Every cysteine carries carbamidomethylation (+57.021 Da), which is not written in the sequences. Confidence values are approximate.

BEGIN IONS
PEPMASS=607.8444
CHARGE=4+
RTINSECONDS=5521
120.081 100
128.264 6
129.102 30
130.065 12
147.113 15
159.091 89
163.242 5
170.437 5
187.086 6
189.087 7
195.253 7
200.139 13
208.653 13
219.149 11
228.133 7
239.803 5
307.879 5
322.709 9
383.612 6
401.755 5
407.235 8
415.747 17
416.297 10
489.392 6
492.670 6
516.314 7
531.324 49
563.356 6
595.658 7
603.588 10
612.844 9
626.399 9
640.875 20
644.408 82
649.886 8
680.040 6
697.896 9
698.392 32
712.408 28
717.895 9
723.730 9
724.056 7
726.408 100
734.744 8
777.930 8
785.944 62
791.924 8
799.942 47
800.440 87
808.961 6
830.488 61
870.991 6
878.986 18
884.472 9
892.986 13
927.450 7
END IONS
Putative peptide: NLLQRTGRIVENGFWIDRIK
Estimated confidence: 99%
Modified residues: none
Mass error: -0.6 ppm
Backbone bonds with an ion: 10 of 19
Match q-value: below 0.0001
Taxon: Trichoplusia ni
Precursor neutral mass: 2427.348 Da
Fragment annotation: 120.081 immonium F; 129.102 y1-H2O; 147.113 y1; 159.091 immonium W; 200.139 a2; 208.653 y3²⁺; 228.133 b2; 322.709 y5²⁺; 407.235 y6-NH3²⁺; 415.747 y6²⁺; 416.297 y3; 531.324 y4; 595.658 b15³⁺; 603.588 prec-NH3⁴⁺; 626.399 y5-H2O; 640.875 b11²⁺; 644.408 y5; 697.896 b12²⁺; 717.895 b13-NH3²⁺; 723.730 b18³⁺; 726.408 b13²⁺; 799.942 b14²⁺; 800.440 b14²⁺ 13C; 830.488 y6; 884.472 b15-NH3²⁺; 892.986 b15²⁺

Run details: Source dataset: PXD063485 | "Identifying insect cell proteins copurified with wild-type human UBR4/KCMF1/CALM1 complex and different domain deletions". Sample from Trichoplusia ni. Recorded for this sample: strain: High Five cells; material: purified recombinant human UBR4/KCMF1/CALM1 complex with copurified insect proteins; extract: HisTrap affinity and size-exclusion purification. The proteins were cleaved with trypsin. How were the spectra acquired? On Orbitrap Exploris 480, using HCD.